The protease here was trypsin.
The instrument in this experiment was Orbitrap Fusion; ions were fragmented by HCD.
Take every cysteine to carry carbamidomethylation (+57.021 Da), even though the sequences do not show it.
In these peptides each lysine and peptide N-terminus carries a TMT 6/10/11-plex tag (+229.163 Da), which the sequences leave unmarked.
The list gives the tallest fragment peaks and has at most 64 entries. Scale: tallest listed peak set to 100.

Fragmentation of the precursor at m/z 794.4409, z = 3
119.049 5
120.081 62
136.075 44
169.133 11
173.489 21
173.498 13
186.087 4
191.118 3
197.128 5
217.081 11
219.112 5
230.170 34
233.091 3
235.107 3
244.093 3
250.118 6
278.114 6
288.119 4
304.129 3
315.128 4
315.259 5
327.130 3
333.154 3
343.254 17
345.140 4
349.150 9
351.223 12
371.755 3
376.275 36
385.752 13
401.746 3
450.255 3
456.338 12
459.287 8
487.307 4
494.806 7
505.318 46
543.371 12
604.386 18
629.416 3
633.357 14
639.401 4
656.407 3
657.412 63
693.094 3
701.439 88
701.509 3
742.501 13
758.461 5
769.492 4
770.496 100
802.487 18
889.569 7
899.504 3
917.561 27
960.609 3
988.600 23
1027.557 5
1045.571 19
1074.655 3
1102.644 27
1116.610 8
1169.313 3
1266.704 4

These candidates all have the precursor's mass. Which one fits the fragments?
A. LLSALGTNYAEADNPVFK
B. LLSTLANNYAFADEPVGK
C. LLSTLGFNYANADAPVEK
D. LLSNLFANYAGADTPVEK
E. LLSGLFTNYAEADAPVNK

D = LLSNLFANYAGADTPVEK.

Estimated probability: 0.99
Annotated peaks: 120.081 (immonium F), 136.075 (immonium Y), 169.133 (internal-PV-CO), 186.087 (internal-AN), 191.118 (internal-FA-CO), 197.128 (internal-PV), 217.081 (internal-DT), 219.112 (internal-FA), 230.170 (cleaved tag), 235.107 (internal-YA), 244.093 (internal-GAD), 250.118 (internal-NY-CO), 278.114 (internal-NY), 288.119 (internal-ADT), 315.128 (internal-AGAD), 315.259 (a1), 333.154 (internal-FAN), 343.254 (b1), 345.140 (internal-GADT), 349.150 (internal-ANY), 351.223 (y4^2), 376.275 (y1), 401.746 (y5^2), 450.255 (y6-H2O^2), 456.338 (b2), 487.307 (y2-H2O), 505.318 (y2), 543.371 (b3), 604.386 (y3), 629.416 (a4), 639.401 (b4-H2O), 657.412 (b4), 701.439 (y4), 742.501 (a5), 770.496 (b5), 802.487 (y5), 889.569 (a6), 899.504 (y6-H2O), 917.561 (b6), 960.609 (a7), 988.600 (b7), 1027.557 (y8-H2O), 1045.571 (y8), 1074.655 (a8), 1102.644 (b8), 1116.610 (y9)